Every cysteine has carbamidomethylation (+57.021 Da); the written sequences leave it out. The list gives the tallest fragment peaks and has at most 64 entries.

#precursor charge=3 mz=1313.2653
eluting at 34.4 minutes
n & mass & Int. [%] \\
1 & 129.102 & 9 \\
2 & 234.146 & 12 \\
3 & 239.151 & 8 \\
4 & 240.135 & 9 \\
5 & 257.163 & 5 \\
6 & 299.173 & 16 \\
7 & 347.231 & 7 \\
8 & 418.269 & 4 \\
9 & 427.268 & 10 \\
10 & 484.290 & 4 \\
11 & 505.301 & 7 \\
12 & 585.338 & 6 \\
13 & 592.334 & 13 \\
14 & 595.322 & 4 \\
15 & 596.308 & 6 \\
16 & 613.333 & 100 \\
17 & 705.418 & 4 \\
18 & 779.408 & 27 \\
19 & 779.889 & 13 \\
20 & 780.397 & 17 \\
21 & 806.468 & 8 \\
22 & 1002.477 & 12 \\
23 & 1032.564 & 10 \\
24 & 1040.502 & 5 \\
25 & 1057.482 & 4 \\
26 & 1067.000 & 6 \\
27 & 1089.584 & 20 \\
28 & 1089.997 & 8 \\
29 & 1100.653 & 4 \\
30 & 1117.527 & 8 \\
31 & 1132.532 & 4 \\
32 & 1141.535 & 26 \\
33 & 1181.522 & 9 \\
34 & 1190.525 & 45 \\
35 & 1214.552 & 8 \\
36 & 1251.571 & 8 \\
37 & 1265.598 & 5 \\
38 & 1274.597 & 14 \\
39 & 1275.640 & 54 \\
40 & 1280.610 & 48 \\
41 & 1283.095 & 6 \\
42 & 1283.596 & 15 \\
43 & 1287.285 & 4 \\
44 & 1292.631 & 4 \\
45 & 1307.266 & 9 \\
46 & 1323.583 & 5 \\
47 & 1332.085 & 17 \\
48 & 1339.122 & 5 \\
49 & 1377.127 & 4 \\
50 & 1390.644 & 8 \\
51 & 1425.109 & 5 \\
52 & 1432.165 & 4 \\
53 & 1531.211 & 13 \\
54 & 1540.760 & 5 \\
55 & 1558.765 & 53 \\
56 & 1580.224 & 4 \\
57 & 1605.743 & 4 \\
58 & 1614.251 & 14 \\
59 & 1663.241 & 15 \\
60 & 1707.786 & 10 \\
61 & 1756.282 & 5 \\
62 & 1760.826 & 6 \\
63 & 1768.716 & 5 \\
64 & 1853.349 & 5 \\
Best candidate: VAQKGEPS(+79.97)PTWESNITEKDSDPADGEGPETLSSALSK 0.98
Modified residues: phosphorylation on S8
Elemental formula: C163H258N43O68P
Precursor error: -1.3 ppm
Matched intensity: 89%
Bond coverage: 23 of 36
From protein: Histone-lysine N-methyltransferase SETD5 (SETD5, Q9C0A6)
Species: Homo sapiens
Observed mass: 3936.774 Da
Peak labels: 234.146 [y2] | 347.231 [y3] | 418.269 [y4] | 505.301 [y5] | 592.334 [y6] | 705.418 [y7] | 806.468 [y8] | 1032.564 [y10] | 1089.584 [y11] | 1275.640 [y13] | 1558.765 [y16] | 779.889 [y16(2+)] | 1760.826 [y18] | 1002.477 [y20(2+)] | 1067.000 [y21(2+)] | 1117.527 [y22(2+)] | 1274.597 [y25(2+)] | 1339.122 [y26(2+)] | 1432.165 [y27(2+)] | 1531.211 [y29(2+)] | 1663.241 [y31(2+)] | 1756.282 [y33(2+)] | 299.173 [b3] | 427.268 [b4] | 484.290 [b5] | 613.333 [b6] | 1190.525 [b21(2+)] | 1332.085 [b24(2+)] | 1425.109 [b26(2+)] | 129.102 [y1-18] | 1540.760 [y16-18] | 1265.598 [y25-18(2+)] | 1614.251 [y31-98(2+)] | 595.322 [b6-18] | 596.308 [b6-17] | 779.408 [b8-98] | 1057.482 [b10-18] | 1292.631 [b12-98] | 1040.502 [b19-98(2+)] | 1141.535 [b21-98(2+)] | 1181.522 [b21-18(2+)] | 1283.095 [b24-98(2+)] | 1323.583 [b24-17(2+)] | 585.338 [a6] | 1280.610 [parent-98(3+)] | 1307.266 [parent-18(3+)] | 257.163 [int. QK] | 780.397 [y16(2+) iso1] | 1283.596 [b24-98(2+) iso1]

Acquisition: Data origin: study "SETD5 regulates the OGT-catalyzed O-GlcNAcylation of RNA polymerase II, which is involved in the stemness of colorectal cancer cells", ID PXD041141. Material from Homo sapiens was analysed. The sample was digested using trypsin. Instrument and fragmentation method: Orbitrap Fusion Lumos, HCD.